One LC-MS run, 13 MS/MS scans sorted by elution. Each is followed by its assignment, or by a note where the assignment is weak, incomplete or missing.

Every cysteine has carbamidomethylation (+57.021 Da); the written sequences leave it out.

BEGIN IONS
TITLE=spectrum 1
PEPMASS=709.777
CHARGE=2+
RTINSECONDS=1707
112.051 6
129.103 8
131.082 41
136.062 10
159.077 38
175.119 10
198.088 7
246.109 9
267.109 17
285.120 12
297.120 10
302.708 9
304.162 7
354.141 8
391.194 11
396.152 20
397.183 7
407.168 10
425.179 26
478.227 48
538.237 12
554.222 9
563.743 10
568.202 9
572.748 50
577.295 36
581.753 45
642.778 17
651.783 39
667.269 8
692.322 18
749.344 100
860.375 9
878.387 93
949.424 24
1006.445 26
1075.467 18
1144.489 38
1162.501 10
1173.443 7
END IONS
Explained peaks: 175.12 = y1; 304.16 = y2; 391.19 = y3; 478.23 = y4; 577.30 = y5; 692.32 = y6; 749.34 = y7; 878.39 = y8; 949.42 = y9; 1006.45 = y10; 1173.44 = y11; 159.08 = b2; 246.11 = b3; 860.38 = y8-H2O; 1075.47 = y11-H3PO4; 538.24 = y11-H3PO4 2+; 1162.50 = y12-H3PO4; 581.75 = y12-H3PO4 2+; 131.08 = a2
Call: SASS(ph)GAEGDVSSER, probability 99%
Monoisotopic mass: 1417.5358 Da; Residues the ladder does not order: S1-A2

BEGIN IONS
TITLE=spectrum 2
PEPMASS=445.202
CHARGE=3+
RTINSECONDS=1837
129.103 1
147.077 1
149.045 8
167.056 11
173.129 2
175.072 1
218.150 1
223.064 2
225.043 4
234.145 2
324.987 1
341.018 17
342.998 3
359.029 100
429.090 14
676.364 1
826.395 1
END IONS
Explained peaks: 234.15 = y2; 175.07 = b2; 129.10 = y1-H2O; 147.08 = a2
Call: SSSIS(ph)SIDKDSK, probability 20%; else SSS(ph)ISSIDKDSK, probability 15%; else SSSISS(ph)IDKDSK, probability 15%; else something else, probability 50%

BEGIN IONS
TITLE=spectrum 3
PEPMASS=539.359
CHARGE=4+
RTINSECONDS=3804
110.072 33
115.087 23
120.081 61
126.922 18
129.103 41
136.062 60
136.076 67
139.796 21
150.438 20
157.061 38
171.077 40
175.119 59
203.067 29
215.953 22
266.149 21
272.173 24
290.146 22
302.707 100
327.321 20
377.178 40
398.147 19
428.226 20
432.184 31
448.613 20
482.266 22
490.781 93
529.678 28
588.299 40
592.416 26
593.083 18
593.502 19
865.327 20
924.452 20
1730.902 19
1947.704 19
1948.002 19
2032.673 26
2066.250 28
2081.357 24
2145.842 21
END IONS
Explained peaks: nothing assigned
Call: no reliable match

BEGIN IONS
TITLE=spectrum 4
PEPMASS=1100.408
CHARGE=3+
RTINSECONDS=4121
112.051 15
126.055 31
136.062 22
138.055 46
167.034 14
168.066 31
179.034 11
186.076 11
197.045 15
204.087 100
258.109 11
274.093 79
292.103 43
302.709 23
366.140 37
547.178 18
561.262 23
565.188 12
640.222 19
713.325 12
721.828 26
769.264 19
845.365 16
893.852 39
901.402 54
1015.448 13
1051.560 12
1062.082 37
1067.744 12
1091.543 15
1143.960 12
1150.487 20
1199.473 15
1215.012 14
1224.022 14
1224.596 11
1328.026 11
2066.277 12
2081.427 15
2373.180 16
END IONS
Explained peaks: 561.26 = y4; 901.40 = y7; 1015.45 = y8; 893.85 = y14 2+; 1143.96 = y18 2+; 721.83 = y12-H3PO4 2+; 1328.03 = y21-NH3 2+; 1067.74 = parent-H3PO4 3+
Call: ESES(ph)DQEQEEEIDMTS(ph)EKNPQDEQER, probability 35%; else ES(ph)ESDQEQEEEIDMTS(ph)EKNPQDEQER, probability 30%; else ESES(ph)DQEQEEEIDMT(ph)SEKNPQDEQER, probability 10%; else ES(ph)ESDQEQEEEIDMT(ph)SEKNPQDEQER, probability 10%

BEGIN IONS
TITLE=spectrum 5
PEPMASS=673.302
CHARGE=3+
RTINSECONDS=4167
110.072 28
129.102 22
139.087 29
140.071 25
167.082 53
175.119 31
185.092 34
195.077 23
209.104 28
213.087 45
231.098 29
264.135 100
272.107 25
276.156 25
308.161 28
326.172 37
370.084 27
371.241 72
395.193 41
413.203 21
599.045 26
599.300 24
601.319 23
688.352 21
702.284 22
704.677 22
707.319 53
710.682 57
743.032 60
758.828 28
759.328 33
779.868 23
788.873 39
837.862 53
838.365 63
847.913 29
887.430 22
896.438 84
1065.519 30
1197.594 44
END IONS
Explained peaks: 175.12 = y1; 371.24 = y3; 702.28 = y11 2+; 758.83 = y12 2+; 837.86 = y14 2+; 231.10 = b2; 788.87 = y14-H3PO4 2+; 213.09 = b2-H2O; 326.17 = b3-H2O; 413.20 = b4-H2O; 759.33 = y12 2+ isotope; 838.37 = y14 2+ isotope
Call: ETISAIDTS(ph)PKENT(ph)PVR, probability 70%; else ETISAIDT(ph)SPKENT(ph)PVR, probability 10%; else ETISAIDT(ph)S(ph)PKENTPVR, probability 10%

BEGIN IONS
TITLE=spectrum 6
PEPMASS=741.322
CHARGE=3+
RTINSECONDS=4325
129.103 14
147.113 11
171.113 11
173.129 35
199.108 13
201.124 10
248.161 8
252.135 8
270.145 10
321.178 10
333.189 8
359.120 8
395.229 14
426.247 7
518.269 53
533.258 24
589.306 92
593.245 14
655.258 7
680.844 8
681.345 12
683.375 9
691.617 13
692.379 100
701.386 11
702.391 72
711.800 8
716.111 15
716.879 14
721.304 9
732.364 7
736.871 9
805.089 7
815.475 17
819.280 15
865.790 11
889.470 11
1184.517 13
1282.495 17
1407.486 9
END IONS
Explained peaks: 333.19 = y3; 518.27 = y5; 589.31 = y6; 702.39 = y7; 815.48 = y8; 819.28 = b6; 1407.49 = b11; 593.25 = b5-H3PO4; 721.30 = b6-H3PO4; 655.26 = b11-H3PO4 2+; 711.80 = b12-H3PO4 2+; 359.12 = int DDQ
Call: S(ph)RTS(ph)VQTEDDQLIAGQSAR, probability 50%; else S(ph)RT(ph)SVQTEDDQLIAGQSAR, probability 20%; else SRT(ph)S(ph)VQTEDDQLIAGQSAR, probability 20%

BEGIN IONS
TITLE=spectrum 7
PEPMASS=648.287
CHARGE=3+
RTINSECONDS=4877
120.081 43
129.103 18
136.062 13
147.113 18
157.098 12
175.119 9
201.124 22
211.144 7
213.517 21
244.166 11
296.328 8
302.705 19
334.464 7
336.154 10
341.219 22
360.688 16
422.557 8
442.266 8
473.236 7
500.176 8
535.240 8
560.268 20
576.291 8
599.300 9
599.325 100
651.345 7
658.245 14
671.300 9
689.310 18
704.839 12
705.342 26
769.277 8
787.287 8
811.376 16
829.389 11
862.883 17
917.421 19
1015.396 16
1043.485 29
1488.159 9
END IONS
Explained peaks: 147.11 = y1; 500.18 = y4; 658.25 = y6; 787.29 = y7; 1015.40 = y9; 211.14 = b2; 829.39 = b8; 1043.49 = b10; 129.10 = y1-H2O; 473.24 = y5-H3PO4; 560.27 = y6-H3PO4; 689.31 = y7-H3PO4; 769.28 = y7-H2O; 917.42 = y9-H3PO4; 811.38 = b8-H2O
Call: LPVGSQCSVDLESAS(ph)GEK, probability 98%
Monoisotopic mass: 1941.8391 Da; Residues the ladder does not order: L1-P2, V3-S8, S13-A14, S15-E17

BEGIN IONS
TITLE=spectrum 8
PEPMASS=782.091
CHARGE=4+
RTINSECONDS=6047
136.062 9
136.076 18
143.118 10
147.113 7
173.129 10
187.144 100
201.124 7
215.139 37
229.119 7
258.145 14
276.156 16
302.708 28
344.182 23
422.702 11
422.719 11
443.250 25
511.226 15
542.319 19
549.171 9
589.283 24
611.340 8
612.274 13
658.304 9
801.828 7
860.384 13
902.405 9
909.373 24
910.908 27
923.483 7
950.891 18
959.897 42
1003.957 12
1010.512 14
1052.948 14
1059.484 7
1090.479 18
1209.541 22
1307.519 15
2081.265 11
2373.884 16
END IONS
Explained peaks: 147.11 = y1; 276.16 = y2; 589.28 = y5; 1307.52 = y10; 801.83 = y13 2+; 909.37 = y16 2+; 959.90 = y17 2+; 1052.95 = y19 2+; 215.14 = b2; 344.18 = b3; 443.25 = b4; 542.32 = b5; 258.15 = y2-H2O; 658.30 = y6-H3PO4; 1209.54 = y10-H3PO4; 860.38 = y16-H3PO4 2+; 910.91 = y17-H3PO4 2+; 950.89 = y17-H2O 2+; 1003.96 = y19-H3PO4 2+; 611.34 = b6-H3PO4; 923.48 = b9-H3PO4; 1010.51 = b10-H3PO4; 1090.48 = b10-H2O; 187.14 = a2; 173.13 = int VT-CO; 201.12 = int VT; 229.12 = int EV; 136.08 = imm. Y
Call: TLEVVS(ph)PSQSVTGSAGHTPYYQS(ph)PTDEK, probability 90%; else TLEVVSPS(ph)QSVTGSAGHTPYYQS(ph)PTDEK, probability 10%
Monoisotopic mass: 3124.3315 Da; Residues the ladder does not order: T1-L2, S6-Q9, S10-V11, G13-A15, G16-T18, P19-S23, P24-D26

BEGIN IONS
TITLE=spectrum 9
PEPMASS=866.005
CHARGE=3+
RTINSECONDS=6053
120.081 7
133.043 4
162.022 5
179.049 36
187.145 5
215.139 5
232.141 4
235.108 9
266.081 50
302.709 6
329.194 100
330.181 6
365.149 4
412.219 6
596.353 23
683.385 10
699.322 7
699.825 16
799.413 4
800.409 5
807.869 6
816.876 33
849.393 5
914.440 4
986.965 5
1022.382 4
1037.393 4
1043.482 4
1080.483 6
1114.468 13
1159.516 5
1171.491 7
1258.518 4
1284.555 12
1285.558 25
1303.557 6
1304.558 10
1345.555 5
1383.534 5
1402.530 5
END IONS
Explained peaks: 179.05 = y1; 266.08 = y2; 365.15 = y3; 1114.47 = y10; 1171.49 = y11; 1258.52 = y12; 1345.56 = y13; 215.14 = b2; 412.22 = b4-H3PO4; 187.15 = a2; 133.04 = imm. C(cam)
Call: TLS(ph)QSS(ph)ESGTLSSGPPGHTMEVSC, probability 15%; else TLS(ph)QSSES(ph)GTLSSGPPGHTMEVSC, probability 10%; else TLS(ph)QS(ph)SESGTLSSGPPGHTMEVSC, probability 10%; else TLSQS(ph)SES(ph)GTLSSGPPGHTMEVSC, probability 10%; else something else, probability 55%

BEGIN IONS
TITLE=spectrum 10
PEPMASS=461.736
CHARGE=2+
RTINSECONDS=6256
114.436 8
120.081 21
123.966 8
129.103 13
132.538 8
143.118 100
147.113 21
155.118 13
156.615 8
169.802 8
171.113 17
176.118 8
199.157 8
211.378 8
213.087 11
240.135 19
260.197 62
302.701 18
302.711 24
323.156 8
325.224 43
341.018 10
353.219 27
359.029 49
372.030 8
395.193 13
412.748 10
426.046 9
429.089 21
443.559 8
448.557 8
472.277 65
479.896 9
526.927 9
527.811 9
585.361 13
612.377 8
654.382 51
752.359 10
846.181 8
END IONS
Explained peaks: 147.11 = y1; 260.20 = y2; 472.28 = y4; 585.36 = y5; 752.36 = y6; 171.11 = b2; 129.10 = y1-H2O; 654.38 = y6-H3PO4; 240.14 = b3-H3PO4; 353.22 = b4-H3PO4; 143.12 = a2; 412.75 = parent-H3PO4 2+; 213.09 = int PD
Call: GLS(ph)LPDIK, probability 90%
Monoisotopic mass: 921.4572 Da; Residues the ladder does not order: G1-L2, P5-D6

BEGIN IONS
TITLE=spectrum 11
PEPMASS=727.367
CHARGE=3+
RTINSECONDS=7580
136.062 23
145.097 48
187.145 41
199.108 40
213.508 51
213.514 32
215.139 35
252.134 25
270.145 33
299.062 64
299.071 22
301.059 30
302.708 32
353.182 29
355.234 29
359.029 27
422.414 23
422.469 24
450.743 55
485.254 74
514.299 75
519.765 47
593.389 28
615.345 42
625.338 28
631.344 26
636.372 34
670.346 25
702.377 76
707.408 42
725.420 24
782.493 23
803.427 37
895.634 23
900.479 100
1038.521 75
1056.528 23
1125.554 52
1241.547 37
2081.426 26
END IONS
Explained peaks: 514.30 = y4; 615.35 = y5; 702.38 = y6; 803.43 = y7; 900.48 = y8; 450.74 = y8 2+; 1241.55 = y11; 270.15 = b3; 725.42 = b8; 485.25 = y9-H3PO4 2+; 1056.53 = y10-H3PO4; 252.13 = b3-H2O; 353.18 = b4-H2O; 707.41 = b8-H2O; 145.10 = a2; 187.15 = int IT-CO; 199.11 = int PT; 215.14 = int IT; 355.23 = int ALGI
Call: TAPTALGITLSSS(ph)PTSTPELR, probability 95%
Monoisotopic mass: 2179.0773 Da; Residues the ladder does not order: T1-P3, T4-I8, T9-L10, S11-S13, P18-R21

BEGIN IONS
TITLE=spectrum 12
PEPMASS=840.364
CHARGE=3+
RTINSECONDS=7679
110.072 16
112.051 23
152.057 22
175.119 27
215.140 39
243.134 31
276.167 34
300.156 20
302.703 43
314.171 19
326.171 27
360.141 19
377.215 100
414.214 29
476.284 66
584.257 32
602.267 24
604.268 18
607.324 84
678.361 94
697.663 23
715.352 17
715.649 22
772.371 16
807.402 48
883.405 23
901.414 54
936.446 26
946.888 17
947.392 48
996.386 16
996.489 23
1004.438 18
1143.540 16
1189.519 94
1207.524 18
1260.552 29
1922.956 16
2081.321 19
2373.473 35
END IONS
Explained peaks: 175.12 = y1; 276.17 = y2; 377.22 = y3; 476.28 = y4; 607.32 = y5; 678.36 = y6; 807.40 = y7; 936.45 = y8; 243.13 = b2; 602.27 = b5; 715.35 = b6; 772.37 = b7; 901.41 = b8; 1143.54 = b10; 1207.52 = y11-H3PO4; 604.27 = y11-H3PO4 2+; 326.17 = b3-H2O; 584.26 = b5-H2O; 883.41 = b8-H2O; 996.49 = b9-H2O; 215.14 = a2; 300.16 = int ELG; 314.17 = int LEA; 360.14 = int TEE
Call: ELTEELGELEASS(ph)DEEAMVTTR, probability 70%; else ELTEELGELEAS(ph)SDEEAMVTTR, probability 25%

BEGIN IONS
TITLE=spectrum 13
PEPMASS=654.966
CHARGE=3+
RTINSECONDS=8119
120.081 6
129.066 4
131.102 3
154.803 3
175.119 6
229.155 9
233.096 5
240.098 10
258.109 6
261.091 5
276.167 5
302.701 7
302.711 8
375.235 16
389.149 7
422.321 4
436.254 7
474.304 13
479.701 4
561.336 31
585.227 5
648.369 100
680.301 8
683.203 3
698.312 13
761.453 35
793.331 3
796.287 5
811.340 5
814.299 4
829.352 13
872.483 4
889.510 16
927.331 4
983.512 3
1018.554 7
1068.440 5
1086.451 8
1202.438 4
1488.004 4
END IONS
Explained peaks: 175.12 = y1; 276.17 = y2; 375.24 = y3; 474.30 = y4; 561.34 = y5; 648.37 = y6; 761.45 = y7; 889.51 = y8; 1018.55 = y9; 814.30 = b8; 1202.44 = b11; 872.48 = y8-NH3; 436.25 = y8-H2O 2+; 683.20 = b7-H2O; 796.29 = b8-H2O; 927.33 = b9-H2O; 233.10 = int ME-CO; 240.10 = int EQ-H2O; 258.11 = int EQ; 261.09 = int ME; 389.15 = int MEQ
Call: SSSS(ph)QGSLMEQISSVVTR, probability 35%; else SS(ph)SSQGSLMEQISSVVTR, probability 20%; else SSS(ph)SQGSLMEQISSVVTR, probability 20%; else S(ph)SSSQGSLMEQISSVVTR, probability 10%

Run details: Source organism: Homo sapiens. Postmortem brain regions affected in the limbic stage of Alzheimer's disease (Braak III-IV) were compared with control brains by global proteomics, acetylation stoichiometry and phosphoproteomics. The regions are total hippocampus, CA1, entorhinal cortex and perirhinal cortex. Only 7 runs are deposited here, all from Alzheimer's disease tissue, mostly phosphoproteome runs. The sample: material: brain tissue, hippocampal formation; clinical group: Alzheimer's disease (Braak stage III-IV); extract: Fe(III)-IMAC phosphopeptide enrichment. The proteins had been digested by trypsin. Which instrument and fragmentation? Q Exactive HF and HCD.